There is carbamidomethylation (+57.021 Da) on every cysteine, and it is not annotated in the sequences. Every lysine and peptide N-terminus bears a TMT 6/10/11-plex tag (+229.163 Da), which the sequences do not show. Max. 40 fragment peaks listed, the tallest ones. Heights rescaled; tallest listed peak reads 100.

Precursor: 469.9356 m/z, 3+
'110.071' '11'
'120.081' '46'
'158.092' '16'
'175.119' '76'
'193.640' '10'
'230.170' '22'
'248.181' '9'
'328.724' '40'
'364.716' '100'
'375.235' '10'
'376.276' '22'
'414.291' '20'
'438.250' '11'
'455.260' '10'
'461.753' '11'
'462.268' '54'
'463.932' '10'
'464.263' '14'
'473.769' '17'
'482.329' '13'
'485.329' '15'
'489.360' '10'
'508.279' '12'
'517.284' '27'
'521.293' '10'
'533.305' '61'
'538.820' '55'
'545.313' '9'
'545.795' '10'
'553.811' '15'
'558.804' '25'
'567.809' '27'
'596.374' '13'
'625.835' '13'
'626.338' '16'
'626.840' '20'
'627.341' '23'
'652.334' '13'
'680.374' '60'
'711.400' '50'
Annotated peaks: 175.119 y1, 375.235 y3, 462.268 y4, 533.305 y5, 680.374 y6, 193.640 b1²⁺, 364.716 b4²⁺, 438.250 b5²⁺, 473.769 b6²⁺, 517.284 b7²⁺, 567.809 b8²⁺, 158.092 y1-NH3, 482.329 b2-NH3, 596.374 b3-NH3, 711.400 b4-NH3, 508.279 b7-H2O²⁺, 558.804 b8-H2O²⁺, 463.932 prec-H2O³⁺, 464.263 prec-NH3³⁺, 120.081 imm(F), 230.170 tag ion
Call: RLNDFASTVR (confidence 99%)
Elemental formula: C58[13C]4H103N18[15N]O18
Calculated mass: 1406.7833 Da
Precursor error: +1.2 ppm
Explained intensity: 67%
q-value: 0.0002
Measured neutral mass: 1406.785 Da
Residues the ladder does not order: L2-D4

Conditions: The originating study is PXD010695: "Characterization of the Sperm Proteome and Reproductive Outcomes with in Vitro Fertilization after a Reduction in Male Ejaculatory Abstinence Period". This one is from Homo sapiens. Recorded for this sample: material: sperm from semen; clinical group: normal. The protein sample was treated with trypsin for digestion. The instrument was Orbitrap Fusion, and the fragmentation method was HCD.